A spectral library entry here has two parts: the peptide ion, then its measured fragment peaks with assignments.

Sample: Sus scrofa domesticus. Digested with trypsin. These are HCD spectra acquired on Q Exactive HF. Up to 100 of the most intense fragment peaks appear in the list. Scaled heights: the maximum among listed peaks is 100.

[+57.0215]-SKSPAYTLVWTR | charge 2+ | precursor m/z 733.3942
101.071 <2%>
112.087 <2%> (imm. R-17)
117.066 <18%> (a1)
120.081 <3%>
122.958 <5%>
123.069 <3%>
127.050 <2%>
129.102 <86%>
132.629 <4%>
132.740 <2%>
136.076 <8%> (imm. Y)
139.087 <2%>
141.102 <27%> (int PA-28)
157.097 <3%> (int SP-28)
159.092 <2%> (imm. W)
162.088 <7%>
169.097 <5%> (int PA)
171.113 <7%>
175.119 <11%> (y1)
181.097 <2%>
185.092 <3%> (int SP)
198.124 <6%> (int KS-18)
199.108 <3%>
200.140 <2%>
210.124 <2%>
214.156 <6%>
215.103 <3%>
216.135 <2%> (int KS)
226.119 <6%>
228.134 <65%>
238.119 <5%>
242.151 <2%>
244.129 <16%>
255.145 <10%> (b2-18)
256.129 <8%> (b2-17)
259.141 <2%> (y2-17)
268.130 <2%>
272.172 <3%>
273.156 <63%> (b2)
276.167 <3%> (y2)
290.671 <2%>
297.157 <2%>
312.167 <6%>
315.168 <2%>
324.169 <2%>
325.153 <2%>
330.651 <2%>
332.161 <3%> (int PAY)
342.177 <14%> (b3-18)
343.171 <2%>
360.188 <37%> (b3)
396.248 <3%>
396.709 <3%>
412.220 <2%>
415.199 <2%>
433.210 <2%> (int PAYT)
445.222 <3%> (y3-17)
462.247 <10%> (y3)
528.282 <3%> (b5)
546.295 <3%> (int PAYTL)
553.806 <4%> (y9^2)
561.314 <7%> (y4)
588.317 <2%> (y10-18^2)
614.301 <4%>
633.322 <2%>
645.359 <3%> (int PAYTLV)
647.985 <2%>
653.660 <4%>
653.994 <6%>
654.327 <4%>
659.665 <2%>
661.367 <2%> (y11^2)
661.994 <5%>
662.323 <5%>
662.663 <3%>
667.668 <5%>
668.000 <11%>
668.330 <7%>
673.671 <3%>
674.003 <4%>
674.417 <5%>
675.404 <2%>
694.979 <2%>
700.324 <4%>
700.658 <5%>
700.998 <4%>
720.341 <2%>
724.392 <2%> (precursor-18^2)
724.889 <2%> (precursor-18^2 isotope)
775.449 <12%> (y6)
866.396 <2%>
938.510 <13%> (y7)
1009.545 <9%> (y8)
1088.589 <2%> (y9-18)
1089.579 <2%> (y9-17)
1106.600 <100%> (y9)
1150.604 <2%>
1163.623 <2%>
1175.622 <10%> (y10-18)
1193.633 <81%> (y10)
Probability: 85%

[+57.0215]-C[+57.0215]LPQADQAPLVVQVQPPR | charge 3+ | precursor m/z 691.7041
143.118 <7%>
159.077 <13%>
171.113 <7%>
175.119 <22%> (y1)
183.149 <17%>
190.065 <11%> (a1)
211.144 <21%>
212.138 <5%>
226.119 <13%>
228.135 <10%>
233.093 <5%>
235.108 <10%>
235.145 <4%>
240.135 <4%>
242.150 <8%>
244.094 <4%>
250.119 <23%>
255.145 <4%> (y2-17)
262.087 <4%>
263.102 <4%>
272.175 <5%> (y2)
273.119 <32%>
278.114 <11%>
288.204 <4%>
297.156 <12%> (int PQA)
303.149 <38%> (a2)
310.214 <11%> (int PLV)
315.131 <6%> (int QAD)
327.204 <4%> (int VVQ)
331.144 <20%> (b2)
332.158 <5%>
352.199 <10%> (y3-17)
369.225 <38%> (y3)
371.664 <6%>
377.142 <7%>
377.188 <6%>
391.160 <6%>
401.288 <9%>
408.188 <16%>
412.183 <21%> (int PQAD)
429.214 <6%>
434.263 <5%>
435.691 <5%>
436.183 <16%>
445.229 <3%>
471.211 <8%>
490.229 <8%>
491.232 <9%>
497.283 <20%> (y4)
519.737 <5%>
530.328 <10%>
540.240 <14%> (int PQADQ)
547.282 <5%>
556.255 <9%> (b4)
569.357 <5%>
583.285 <4%>
593.265 <4%>
594.254 <5%>
596.354 <26%> (y5)
611.279 <24%> (int PQADQA)
627.292 <6%> (b5)
643.417 <9%>
644.417 <9%>
648.397 <6%>
659.359 <5%>
682.449 <5%>
707.384 <6%> (y6-17)
716.353 <4%>
724.411 <27%> (y6)
742.324 <4%> (b6)
744.464 <14%>
745.465 <22%>
780.356 <4%>
787.393 <8%>
802.489 <4%>
821.415 <4%>
823.479 <45%> (y7)
829.497 <3%>
845.509 <53%>
846.513 <100%>
851.392 <7%>
858.530 <26%>
870.368 <5%>
891.447 <5%>
920.487 <4%>
922.548 <24%> (y8)
928.532 <5%> (y17^2)
941.415 <20%> (b8)
944.579 <23%>
945.582 <69%>
956.513 <10%>
992.497 <8%>
1035.631 <8%> (y9)
1107.653 <4%>
1108.647 <23%>
1110.616 <9%>
1132.685 <36%> (y10)
1140.587 <4%>
1222.687 <4%>
1223.693 <6%>
Probability: 85%